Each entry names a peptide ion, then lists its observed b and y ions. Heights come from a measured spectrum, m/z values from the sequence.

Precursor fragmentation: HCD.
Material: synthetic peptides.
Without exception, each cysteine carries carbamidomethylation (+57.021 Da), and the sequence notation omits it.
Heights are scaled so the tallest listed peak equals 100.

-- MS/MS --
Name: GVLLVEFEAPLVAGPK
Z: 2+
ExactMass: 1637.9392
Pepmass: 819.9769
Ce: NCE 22
# peak_mz	Rel. Int.	assignment
1369.773	7	y13
1256.688	44	y12
1157.620	100	y11
1028.578	72	y10
958.524	28	b9
887.487	32	b8
881.509	57	y9
758.445	28	b7
752.466	63	y8
741.932	10	y14++
685.390	15	y13++
681.429	51	y7
611.376	33	b6
482.334	64	b5
383.265	58	b4
372.224	13	y4
301.187	15	y3
270.181	53	b3
244.166	4	y2
157.097	7	b2
147.113	4	y1

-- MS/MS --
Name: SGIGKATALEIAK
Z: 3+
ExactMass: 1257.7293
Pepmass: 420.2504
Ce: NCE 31
# peak_mz	Rel. Int.	assignment
1001.599	15	y10
816.483	86	y8
799.467	11	b9
745.445	44	y7
686.383	35	b8
644.398	35	y6
615.346	14	b7
586.356	49	y12++
573.361	54	y5
557.845	26	y11++
514.298	17	b6
501.303	73	y10++
472.792	19	y9++
460.277	65	y4
331.234	47	y3
315.166	11	b4
287.184	9	y5++
258.145	14	b3
218.150	63	y2
147.113	100	y1
145.061	45	b2

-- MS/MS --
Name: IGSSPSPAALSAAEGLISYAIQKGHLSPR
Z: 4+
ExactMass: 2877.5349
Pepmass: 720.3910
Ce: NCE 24
# peak_mz	Rel. Int.	assignment
1409.727	3	b16
1296.643	9	b15
1267.690	1	y25++
1239.622	2	b14
1219.164	1	y24++
1175.647	6	y23++
1127.121	2	y22++
1110.579	6	b13
1106.643	1	y10
1091.603	4	y21++
1056.084	7	y20++
1039.542	8	b12
1035.606	1	y9
999.542	27	y19++
968.505	4	b11
956.026	17	y18++
922.491	13	y28+++
920.507	37	y17++
903.484	5	y27+++
884.989	41	y16++
881.473	11	b10
874.473	14	y26+++
869.797	1	b27+++
845.462	100	y25+++
840.787	1	b26+++
820.468	76	y15++
813.111	7	y24+++
803.092	1	b25+++
794.463	1	y7
791.957	16	y14++
784.101	47	y23+++
768.389	22	b9
751.750	2	y22+++
735.415	65	y13++
728.071	2	y21+++
704.392	6	y20+++
697.352	7	b8
678.873	63	y12++
666.697	10	y19+++
666.368	4	y6
637.686	7	y18+++
635.357	24	y11++
614.007	11	y17+++
609.347	2	y5
590.328	8	y16+++
553.825	7	y10++
547.314	5	y15+++
529.262	10	b6
528.307	3	y14+++
518.307	6	y9++
490.612	6	y13+++
472.288	2	y4
461.764	1	y8++
452.918	2	y12+++
442.230	2	b5
397.735	1	y7++
359.204	3	y3
345.177	16	b4
333.688	1	y6++
305.177	1	y5++
272.172	1	y2
258.145	8	b3
175.119	1	y1
171.113	15	b2

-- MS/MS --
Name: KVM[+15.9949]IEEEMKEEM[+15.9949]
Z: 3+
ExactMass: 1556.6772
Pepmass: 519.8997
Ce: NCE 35
# peak_mz	Rel. Int.	assignment
941.359	4	y7
875.418	7	b7
812.316	9	y6
746.375	13	b6
683.274	22	y5
617.333	22	b5
552.233	24	y4
488.290	36	b4
375.206	25	b3
295.096	4	y2
228.171	6	b2
188.107	4	b3++
166.053	100	y1

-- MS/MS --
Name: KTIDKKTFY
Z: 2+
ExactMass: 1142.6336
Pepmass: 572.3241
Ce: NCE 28
# peak_mz	Rel. Int.	assignment
1015.546	100	y8
914.498	73	y7
815.499	15	b7
801.414	36	y6
714.451	19	b6
686.387	47	y5
586.356	39	b5
558.292	20	y4
508.277	39	y8++
481.787	77	b8++
458.261	33	b4
430.197	8	y3
343.234	6	b3
329.150	35	y2
230.150	16	b2
182.081	96	y1

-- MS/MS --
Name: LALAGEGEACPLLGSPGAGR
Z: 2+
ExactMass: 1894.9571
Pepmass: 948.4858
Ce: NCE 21
# peak_mz	Rel. Int.	assignment
1664.831	5	b18
1527.722	26	y16
1470.701	7	y15
1439.720	32	b15
1352.688	16	b14
1341.658	41	y14
1295.666	42	b13
1284.636	9	y13
1182.582	16	b12
1155.594	39	y12
1084.557	56	y11
972.445	43	b10
924.526	100	y10
856.425	41	y18++
812.415	28	b9
799.883	32	y17++
764.365	25	y16++
741.378	21	b8
714.389	28	y8
612.335	6	b7
601.305	84	y7
555.314	15	b6
544.284	26	y6
457.252	74	y5
369.250	10	b4
298.213	13	b3
232.140	9	y2
175.119	5	y1

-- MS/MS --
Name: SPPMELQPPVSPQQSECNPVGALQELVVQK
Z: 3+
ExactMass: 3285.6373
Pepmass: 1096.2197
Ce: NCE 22
# peak_mz	Rel. Int.	assignment
1516.746	3	b14
1394.800	13	y13
1388.688	4	b13
1316.674	4	y24++
1280.757	11	y12
1252.644	58	y23++
1204.118	4	y22++
1163.577	15	b11
1106.057	30	y20++
1084.636	20	y10
1076.544	39	b10
1062.541	20	y19++
1027.615	6	y9
956.578	6	y8
885.956	5	y16++
880.423	5	b8
843.493	5	y7
783.371	100	b7
777.919	3	y14++
715.435	4	y6
697.904	3	y13++
655.312	10	b6
640.882	13	y12++
586.392	4	y5
542.228	5	b5
473.308	10	y4
374.240	24	y3
275.171	11	y2
147.113	6	y1